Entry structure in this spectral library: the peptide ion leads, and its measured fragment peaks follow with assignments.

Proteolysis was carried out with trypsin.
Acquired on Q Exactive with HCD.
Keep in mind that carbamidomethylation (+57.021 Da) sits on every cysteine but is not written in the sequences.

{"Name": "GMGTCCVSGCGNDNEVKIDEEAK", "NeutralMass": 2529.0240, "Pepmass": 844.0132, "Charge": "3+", "MZ": [178.0644, 189.0690, 200.1390, 218.0592, 218.1497, 232.1111, 245.0764, 246.0904, 260.1060, 262.0853, 301.0961, 321.0681, 329.1273, 329.1810, 347.1379, 347.1921, 420.1366, 458.2240, 476.2346, 489.1584, 591.2614, 704.3453, 730.8458, 743.4395, 810.8600, 812.9070, 832.4401, 839.3714, 874.3794, 882.8882, 931.5086, 932.4222, 944.5412, 1012.4371, 1012.9393, 1092.4528, 1092.9530, 1174.6079, 1460.6958, 1765.7656], "I": [261, 398, 133, 151, 798, 305, 115, 167, 119, 124, 268, 360, 402, 181, 294, 222, 229, 145, 438, 209, 672, 571, 234, 162, 171, 116, 578, 472, 176, 1000, 286, 367, 130, 273, 389, 138, 232, 160, 116, 124], "ion": ["", "b2", "y2-H2O", "GC internal", "y2", "CV-CO internal", "DE internal", "b3", "CV internal", "TC internal", "", "CC internal", "b4-H2O", "y3-H2O", "b4", "y3", "CCV internal", "y4-H2O", "y4", "b5-H2O", "y5", "y6", "y13(2+)", "", "y14(2+)", "", "y7", "y15(2+)", "y16-NH3(2+)", "y16(2+)", "y8", "y17(2+)", "", "y18(2+)", "y18(2+)+i", "y19(2+)", "y19(2+)+i", "", "y13", ""]}
Certainty: confident, 99%

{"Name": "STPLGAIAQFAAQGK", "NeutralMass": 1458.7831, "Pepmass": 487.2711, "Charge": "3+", "MZ": [101.0713, 104.0530, 110.0714, 115.0866, 116.0707, 120.0809, 129.1022, 130.0651, 130.0862, 136.0756, 143.0814, 143.1177, 147.1126, 161.0918, 175.1189, 183.1491, 185.1647, 189.0867, 197.1285, 200.1028, 204.1339, 211.1438, 215.1388, 217.1333, 232.1400, 245.1283, 268.1650, 311.2073, 315.1660, 332.1926, 339.2022, 366.1952, 366.7234, 403.2297, 452.2858, 474.2671, 491.2607, 621.3353, 635.3865, 732.4383], "I": [278, 130, 190, 140, 460, 1000, 256, 172, 136, 316, 307, 121, 167, 290, 125, 341, 117, 243, 108, 155, 248, 179, 325, 177, 123, 136, 225, 105, 182, 133, 429, 119, 377, 285, 213, 364, 116, 315, 214, 282], "ion": ["Imm-Q", "", "", "", "", "Imm-F", "y1-H2O", "", "y1-NH3", "", "", "", "y1", "a2", "", "", "", "b2", "", "", "y2", "", "", "", "", "", "PLG internal", "", "y3-NH3", "y3", "PLGA internal", "", "", "y4", "PLGAI internal", "y5", "", "y6", "", ""]}
Certainty: confident, 99%

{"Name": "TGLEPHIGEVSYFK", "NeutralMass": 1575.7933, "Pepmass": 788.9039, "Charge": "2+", "MZ": [110.0715, 120.0809, 129.1023, 130.0863, 136.0756, 147.1127, 159.0763, 166.0609, 207.1239, 227.1387, 235.1187, 243.1337, 251.1501, 272.1601, 294.1809, 348.2028, 373.2076, 401.2029, 457.2438, 534.2665, 540.2795, 544.2769, 588.8057, 633.3356, 635.3150, 643.3443, 644.3177, 644.8231, 720.4030, 748.3979, 829.4082, 883.4286, 934.4596, 942.4921, 1030.4941, 1073.5400, 1079.5515, 1102.5509, 1120.5667, 1176.6041], "I": [213, 453, 477, 286, 465, 471, 291, 161, 151, 143, 1000, 226, 122, 597, 519, 149, 115, 175, 143, 129, 364, 225, 637, 143, 179, 120, 112, 113, 96, 148, 627, 126, 106, 399, 116, 164, 165, 105, 102, 666], "ion": ["Imm-H", "Imm-F", "y1-H2O", "y1-NH3", "Imm-Y", "y1", "b2", "", "PH-CO internal", "", "PH internal", "LE internal", "HI internal", "b3", "y2", "PHI internal", "a4", "b4", "y3", "PHIGE internal", "y9(2+)", "y4", "y10(2+)", "PHIGEV internal", "b6", "y5", "y11-H2O(2+)", "y11-H2O(2+)+i", "a7", "b7", "y7", "", "b9", "y8", "", "", "y9", "b11-H2O", "b11", "y10"]}
Certainty: confident, 99%

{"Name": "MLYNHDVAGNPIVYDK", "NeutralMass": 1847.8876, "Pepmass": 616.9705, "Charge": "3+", "MZ": [129.1022, 130.0651, 130.0863, 136.0756, 147.1126, 159.0915, 172.1153, 175.1187, 183.1491, 201.1231, 211.1440, 215.1387, 217.1368, 226.1185, 245.1318, 253.0926, 262.1395, 274.1180, 275.2076, 285.0868, 288.0822, 302.1132, 310.2122, 367.7073, 407.7019, 425.2026, 524.2714, 530.1984, 608.3076, 637.3555, 731.4042, 734.4070, 774.3204, 804.4195, 818.4454, 819.4261, 830.4739, 873.3870, 931.5283, 1115.4907], "I": [629, 227, 245, 615, 467, 324, 365, 270, 461, 181, 366, 140, 1000, 187, 163, 162, 421, 202, 144, 177, 191, 348, 195, 359, 188, 635, 542, 224, 130, 166, 140, 433, 244, 184, 136, 205, 149, 141, 166, 151], "ion": ["y1-H2O", "", "y1-NH3", "Imm-Y", "y1", "", "", "", "PI-CO internal", "", "PI internal", "", "a2", "", "b2", "HD internal", "y2", "", "", "", "", "", "PIV internal", "y6(2+)", "", "y3", "y4", "YNHD internal", "", "y5", "", "y6", "b6", "", "", "", "", "b7", "", "b10"]}
Certainty: confident, 99%